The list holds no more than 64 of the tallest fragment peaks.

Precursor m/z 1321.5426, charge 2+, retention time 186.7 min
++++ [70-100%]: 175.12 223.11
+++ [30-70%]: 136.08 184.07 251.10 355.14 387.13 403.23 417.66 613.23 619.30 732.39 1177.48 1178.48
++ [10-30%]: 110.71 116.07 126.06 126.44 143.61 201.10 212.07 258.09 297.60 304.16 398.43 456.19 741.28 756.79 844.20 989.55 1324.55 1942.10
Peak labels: 223.11 (a2+) | 175.12 (y1+) | 403.23 (y3+) | 355.14 (internal PPC[+57.0215]) | 1178.48 (y9+ iso1) | 387.13 (internal PC[+57.0215]E) | 613.23 (internal PPC[+57.0215]EE) | 619.30 (y5+) | 251.10 (b2+) | 1177.48 (y9+) | 732.39 (y6+) | 136.08 (Y immonium) | 1324.55 (y10+) | 258.09 (internal PC[+57.0215]) | 304.16 (y2+)
Top candidate: SYNNPPC[+57.0215]EENLFSDY[+79.9663]ISEVER
Confidence: 65%
Alternative assignments: SYNNPPC[+57.0215]EENLFS[+79.9663]DYISEVER (confidence 25%)
Measured neutral mass: 2641.071 Da

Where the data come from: Organism of origin: Mus musculus. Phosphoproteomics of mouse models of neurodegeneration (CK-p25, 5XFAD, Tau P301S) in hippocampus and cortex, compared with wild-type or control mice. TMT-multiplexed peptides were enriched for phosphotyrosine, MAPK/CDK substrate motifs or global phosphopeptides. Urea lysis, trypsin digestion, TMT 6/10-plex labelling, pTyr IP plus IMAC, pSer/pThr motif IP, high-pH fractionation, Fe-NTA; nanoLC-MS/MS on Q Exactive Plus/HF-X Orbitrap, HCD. Sample details: method: TMT labelled, phosphopeptide enrichment, LC-MS/MS; extract: phosphotyrosine enrichment. Enzymatic digestion was performed using trypsin. For these spectra the fragmentation method was HCD.